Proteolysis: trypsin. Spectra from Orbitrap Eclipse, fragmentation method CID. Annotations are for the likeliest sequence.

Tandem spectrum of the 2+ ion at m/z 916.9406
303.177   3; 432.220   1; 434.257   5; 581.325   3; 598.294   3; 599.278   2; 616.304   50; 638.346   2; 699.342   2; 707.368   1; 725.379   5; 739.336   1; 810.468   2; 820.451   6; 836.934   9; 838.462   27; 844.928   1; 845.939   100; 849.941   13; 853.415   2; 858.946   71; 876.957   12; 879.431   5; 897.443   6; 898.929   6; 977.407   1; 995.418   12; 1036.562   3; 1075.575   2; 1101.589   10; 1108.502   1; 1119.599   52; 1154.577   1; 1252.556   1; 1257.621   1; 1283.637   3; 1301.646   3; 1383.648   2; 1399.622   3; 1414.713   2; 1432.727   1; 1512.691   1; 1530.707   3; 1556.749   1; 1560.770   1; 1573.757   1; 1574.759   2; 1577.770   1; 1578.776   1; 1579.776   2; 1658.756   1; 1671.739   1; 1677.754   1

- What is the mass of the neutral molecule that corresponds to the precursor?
  First m/z − 1.00728, then × 2: 1831.867 Da.

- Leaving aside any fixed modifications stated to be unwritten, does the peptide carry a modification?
  Yes, a TMTpro tag on the N-terminus and phosphorylation on T8.

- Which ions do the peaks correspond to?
  303.177	y2 +QR
432.220	y3 +E
616.304	y5 +PS
995.418	y8 +PTT[Phospho]
1108.502	y9 +L
1252.556	y11 +GS
1399.622	y12 +F
434.257	b1 +[TMTpro]-E
581.325	b2 +F
638.346	b3 +G
725.379	b4 +S
838.462	b5 +L
1036.562	b7 +PT
1530.707	b11
1658.756	b12 +Q
598.294	y5-H2O
599.278	y5-NH3
699.342	y6-H3PO4
897.443	y8-H3PO4
977.407	y8-H2O
1154.577	y11-H3PO4
1301.646	y12-H3PO4
707.368	b4-H2O
820.451	b5-H2O
1119.599	b8-H3PO4
1383.648	b10-H2O
1432.727	b11-H3PO4
1512.691	b11-H2O
810.468	a5

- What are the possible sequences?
  1) [TMTpro]-EFGSLPTT[Phospho]PSEQR [0.99]

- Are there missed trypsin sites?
  The peptide contains none.

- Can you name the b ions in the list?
  b1, b2, b3, b4, b5, b7, b11 and b12.